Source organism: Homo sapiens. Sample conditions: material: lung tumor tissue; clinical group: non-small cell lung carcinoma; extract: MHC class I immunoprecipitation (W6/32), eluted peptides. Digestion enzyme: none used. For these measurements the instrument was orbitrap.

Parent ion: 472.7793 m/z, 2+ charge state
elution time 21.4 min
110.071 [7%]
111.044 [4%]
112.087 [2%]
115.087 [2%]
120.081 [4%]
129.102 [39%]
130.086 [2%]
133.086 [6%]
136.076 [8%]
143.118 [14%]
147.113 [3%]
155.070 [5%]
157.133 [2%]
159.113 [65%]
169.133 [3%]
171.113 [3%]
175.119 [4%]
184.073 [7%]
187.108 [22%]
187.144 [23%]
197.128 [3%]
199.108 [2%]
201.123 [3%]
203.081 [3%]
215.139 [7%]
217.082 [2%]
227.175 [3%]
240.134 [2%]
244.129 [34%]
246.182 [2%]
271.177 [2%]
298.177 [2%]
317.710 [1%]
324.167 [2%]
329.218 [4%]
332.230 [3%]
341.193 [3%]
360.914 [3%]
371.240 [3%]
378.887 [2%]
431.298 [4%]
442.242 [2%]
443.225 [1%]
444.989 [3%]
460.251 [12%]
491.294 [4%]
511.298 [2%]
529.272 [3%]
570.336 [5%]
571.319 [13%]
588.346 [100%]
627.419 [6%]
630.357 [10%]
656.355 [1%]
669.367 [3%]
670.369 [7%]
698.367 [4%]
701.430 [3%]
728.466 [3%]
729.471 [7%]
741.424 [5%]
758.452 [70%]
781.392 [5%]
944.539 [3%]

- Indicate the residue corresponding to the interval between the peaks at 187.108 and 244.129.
  Measured gap 57.021 versus residue mass 57.021: a match to glycine (G).

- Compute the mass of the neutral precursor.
  The expression (m/z − 1.00728) × 2 evaluates to 943.544 Da.

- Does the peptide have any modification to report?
  Modifications to report: none.

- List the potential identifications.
  SVGLPSRTK, almost certain, 99%

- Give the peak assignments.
  588.346 = y(5), 758.452 = y(7), 159.113 = a(2), 129.102 = y(1)-H2O, 244.129 = b(3), 187.108 = b(2), 143.118 = internal-GL-CO, 571.319 = y(5)-NH3, 570.336 = y(5)-H2O, 741.424 = y(7)-NH3, 491.294 = y(4), 147.113 = y(1), 171.113 = internal-GL, 701.430 = y(6), 341.193 = internal-PSR, 130.086 = y(1)-NH3, 112.087 = imm R-NH3, 298.177 = internal-LPS, 442.242 = internal-PSRT

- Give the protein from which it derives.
  Msx2-interacting protein (SPEN, Q96T58), residues 3330 to 3338.

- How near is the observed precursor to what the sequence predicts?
  m/z (calc) = 472.7798; error = -1.1 ppm.

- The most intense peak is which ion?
  m/z 588.346 is identified as y(5), representing the last 5 residues (PSRTK), charge 1+.

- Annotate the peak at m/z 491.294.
  For m/z 491.294, the assignment is y(4): the last 4 residues (SRTK), charge 1+.